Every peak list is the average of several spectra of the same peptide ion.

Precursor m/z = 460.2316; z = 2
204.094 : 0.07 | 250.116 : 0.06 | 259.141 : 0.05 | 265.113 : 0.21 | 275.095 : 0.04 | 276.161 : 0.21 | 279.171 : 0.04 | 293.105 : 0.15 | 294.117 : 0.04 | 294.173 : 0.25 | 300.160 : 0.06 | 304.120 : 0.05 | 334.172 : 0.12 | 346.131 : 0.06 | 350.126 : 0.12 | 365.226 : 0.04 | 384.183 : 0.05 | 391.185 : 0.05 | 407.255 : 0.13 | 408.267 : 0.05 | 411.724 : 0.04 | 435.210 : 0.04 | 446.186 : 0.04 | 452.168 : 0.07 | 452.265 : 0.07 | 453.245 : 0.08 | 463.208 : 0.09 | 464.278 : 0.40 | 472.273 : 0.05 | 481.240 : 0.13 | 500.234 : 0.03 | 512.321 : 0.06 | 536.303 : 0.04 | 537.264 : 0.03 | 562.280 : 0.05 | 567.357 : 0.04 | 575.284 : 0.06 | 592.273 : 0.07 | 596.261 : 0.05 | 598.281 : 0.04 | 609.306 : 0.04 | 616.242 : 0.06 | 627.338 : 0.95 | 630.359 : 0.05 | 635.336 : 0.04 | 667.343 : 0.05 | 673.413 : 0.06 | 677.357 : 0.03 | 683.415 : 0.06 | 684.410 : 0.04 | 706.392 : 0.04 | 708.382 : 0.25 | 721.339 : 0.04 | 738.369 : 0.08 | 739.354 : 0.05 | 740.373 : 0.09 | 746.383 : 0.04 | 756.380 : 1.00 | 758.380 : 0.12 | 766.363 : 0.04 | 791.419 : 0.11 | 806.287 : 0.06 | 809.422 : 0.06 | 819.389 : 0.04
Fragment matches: y2 294.17 | y3 407.26 | y4 464.28 | y5 627.34 | y6 756.38 | b2 293.11 | y2-H2O 276.16 | y6-H2O 738.37 | y6-NH3 739.35 | b2-H2O 275.10 | a2 265.11 | internal-YGL 334.17 | internal-EYG 350.13 | internal-EYGL 463.21 | internal-YGLF 481.24
Plausible peptides:
* YEYGLFK (secure)
Modifications: none
Monoisotopic mass: 918.4487 Da
Explained intensity: 59%

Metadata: The sample comes from Zea mays. Method used for fragmentation: CID.